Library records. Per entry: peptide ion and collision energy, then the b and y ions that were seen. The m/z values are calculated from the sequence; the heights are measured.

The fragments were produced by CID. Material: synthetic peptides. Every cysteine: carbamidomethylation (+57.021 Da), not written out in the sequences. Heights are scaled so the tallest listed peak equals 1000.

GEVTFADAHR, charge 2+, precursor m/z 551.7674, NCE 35
175.119,70 = y1
187.071,150 = b2
285.143,20 = y5++
286.140,150 = b3
312.178,120 = y2
358.677,80 = y6++
383.215,290 = y3
387.187,220 = b4
409.201,560 = y7++
458.735,1000 = y8++
464.712,20 = b9++
498.242,400 = y4
523.257,90 = y9++
534.256,430 = b5
569.279,950 = y5
605.293,40 = b6
716.347,700 = y6
720.320,40 = b7
817.395,590 = y7
916.464,90 = y8
928.416,90 = b9

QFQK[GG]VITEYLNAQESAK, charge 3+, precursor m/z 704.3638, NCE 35
218.150,40 = y2
276.134,30 = b2
305.182,140 = y3
317.164,10 = y6++
373.203,10 = b5++
374.185,30 = y7++
404.193,60 = b3
429.745,50 = b6++
430.727,50 = y8++
434.225,210 = y4
480.269,40 = b7++
512.259,120 = y9++
544.790,90 = b8++
562.283,300 = y5
576.780,100 = y10++
626.322,160 = b9++
627.304,400 = y11++
633.320,450 = y6
646.331,50 = b4
682.864,230 = b10++
683.846,290 = y12++
733.380,50 = y13++
739.886,90 = b11++
745.399,80 = b5
747.363,1000 = y7
775.404,180 = b12++
839.433,110 = b13++
854.449,50 = y14++
858.483,110 = b6
860.447,480 = y8
903.955,170 = b14++
918.479,50 = y15++
947.471,90 = b15++
959.531,40 = b7
982.989,70 = b16++
992.013,30 = y16++
1023.511,240 = y9
1088.573,30 = b8
1152.553,60 = y10
1251.637,20 = b9
1253.601,60 = y11

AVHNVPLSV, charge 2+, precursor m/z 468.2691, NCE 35
205.118,460 = y2
211.611,30 = b4++
308.172,10 = b3
309.672,20 = b6++
318.202,20 = y3
366.214,70 = b7++
409.730,1000 = b8++
415.255,740 = y4
422.215,30 = b4
521.283,840 = b5
618.336,30 = b6
731.420,870 = b7
818.452,200 = b8

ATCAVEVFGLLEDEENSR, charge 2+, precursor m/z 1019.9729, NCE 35
376.194,40 = y3
404.160,30 = b4
503.228,50 = b5
505.237,80 = y4
632.271,90 = b6
634.279,110 = y5
704.341,20 = y12++
731.339,200 = b7
749.306,350 = y6
818.397,20 = y14++
878.349,820 = y7
933.931,30 = y16++
935.429,120 = b9
984.454,30 = y17++
991.433,640 = y8
1048.513,250 = b10
1104.517,170 = y9
1161.538,1000 = y10
1290.640,150 = b12
1308.607,540 = y11
1405.667,50 = b13
1407.675,170 = y12
1534.709,40 = b14
1536.718,180 = y13
1635.786,30 = y14
1663.752,40 = b15
1777.795,20 = b16
1864.827,20 = b17